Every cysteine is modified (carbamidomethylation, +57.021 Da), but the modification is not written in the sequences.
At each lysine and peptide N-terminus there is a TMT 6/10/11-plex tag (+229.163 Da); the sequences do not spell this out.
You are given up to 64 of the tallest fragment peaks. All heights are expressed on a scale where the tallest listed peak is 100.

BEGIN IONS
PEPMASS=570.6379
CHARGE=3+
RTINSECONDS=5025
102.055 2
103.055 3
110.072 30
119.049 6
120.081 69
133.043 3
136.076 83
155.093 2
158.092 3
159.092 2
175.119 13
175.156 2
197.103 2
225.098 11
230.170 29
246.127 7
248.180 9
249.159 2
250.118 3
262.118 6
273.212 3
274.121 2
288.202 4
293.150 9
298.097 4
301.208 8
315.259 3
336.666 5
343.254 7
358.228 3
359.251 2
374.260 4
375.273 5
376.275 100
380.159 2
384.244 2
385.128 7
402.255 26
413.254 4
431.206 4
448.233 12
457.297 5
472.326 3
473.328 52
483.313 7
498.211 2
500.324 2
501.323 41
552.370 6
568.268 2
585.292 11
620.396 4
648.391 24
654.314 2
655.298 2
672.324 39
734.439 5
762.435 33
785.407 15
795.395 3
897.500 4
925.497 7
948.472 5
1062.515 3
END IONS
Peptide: ATVFNYLSHCIR
Conf.: very high
Modifications: only the fixed ones; Theoretical neutral mass: 1708.8922 Da; Cleavages seen: 11 of 11; Protein: Pregnancy zone protein (LOC506828, F1MJK3)
Fragment annotation: 110.072 = Imm-H, 120.081 = Imm-F, 133.043 = Imm-C(cam), 136.076 = Imm-Y, 158.092 = y1-NH3+, 175.119 = y1+, 197.103 = int SH-CO, 225.098 = int SH, 230.170 = whole tag, 246.127 = int CI-CO, 262.118 = int FN, 273.212 = a1+, 274.121 = int CI, 288.202 = y2+, 293.150 = y4++, 298.097 = int HC, 301.208 = b1+, 336.666 = y5++, 374.260 = a2+, 384.244 = b2-H2O+, 385.128 = int SHC, 402.255 = b2+, 431.206 = y3-NH3+, 448.233 = y3+, 473.328 = a3+, 483.313 = b3-H2O+, 498.211 = int LSHC, 501.323 = b3+, 568.268 = y4-NH3+, 585.292 = y4+, 620.396 = a4+, 648.391 = b4+, 654.314 = y5-H2O+, 655.298 = y5-NH3+, 672.324 = y5+, 734.439 = a5+, 762.435 = b5+, 785.407 = y6+, 897.500 = a6+, 925.497 = b6+, 948.472 = y7+, 1062.515 = y8+

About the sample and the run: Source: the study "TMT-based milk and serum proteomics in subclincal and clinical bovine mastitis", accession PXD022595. This sample is of Bos taurus origin. Experimental condition: material: serum. Proteins were cut into peptides with trypsin. These spectra were measured on Q Exactive.